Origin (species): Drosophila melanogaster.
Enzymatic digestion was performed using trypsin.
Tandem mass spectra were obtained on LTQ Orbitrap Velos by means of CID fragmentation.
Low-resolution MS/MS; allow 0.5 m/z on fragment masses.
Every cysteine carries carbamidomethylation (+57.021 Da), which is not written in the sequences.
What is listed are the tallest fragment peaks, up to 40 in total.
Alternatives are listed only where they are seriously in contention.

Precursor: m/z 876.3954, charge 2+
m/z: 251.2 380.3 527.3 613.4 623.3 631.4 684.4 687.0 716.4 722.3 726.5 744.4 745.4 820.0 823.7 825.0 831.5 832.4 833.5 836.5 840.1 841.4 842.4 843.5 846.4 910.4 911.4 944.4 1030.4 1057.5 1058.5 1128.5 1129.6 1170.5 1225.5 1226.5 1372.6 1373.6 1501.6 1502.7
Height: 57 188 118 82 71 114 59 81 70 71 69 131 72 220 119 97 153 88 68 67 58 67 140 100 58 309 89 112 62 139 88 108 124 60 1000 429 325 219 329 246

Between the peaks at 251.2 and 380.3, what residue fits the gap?
The interval measures 129.1 and matches glutamate (E), residue mass 129.0.

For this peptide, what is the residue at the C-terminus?
R, arginine.

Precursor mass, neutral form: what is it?
1750.776 Da, calculated as (m/z − 1.00728) × 2.

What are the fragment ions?
- b2+, 251.2
- b3+, 380.3
- b4+, 527.3
- y10++, 613.4
- y4+, 623.3
- y11++, 687.0
- y5+, 722.3
- y13++, 820.0
- y6-NH3+, 836.5
- b7+, 842.4
- y7+, 910.4
- y7+ iso1, 911.4
- b9+, 1030.4
- y8+, 1057.5
- y8+ iso1, 1058.5
- y9+, 1128.5
- b10+, 1129.6
- y10+, 1225.5
- y10+ iso1, 1226.5
- y11+, 1372.6
- y11+ iso1, 1373.6
- y12+, 1501.6
- y12+ iso1, 1502.7

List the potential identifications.
LHEFPAFGMVQCCR (0.99)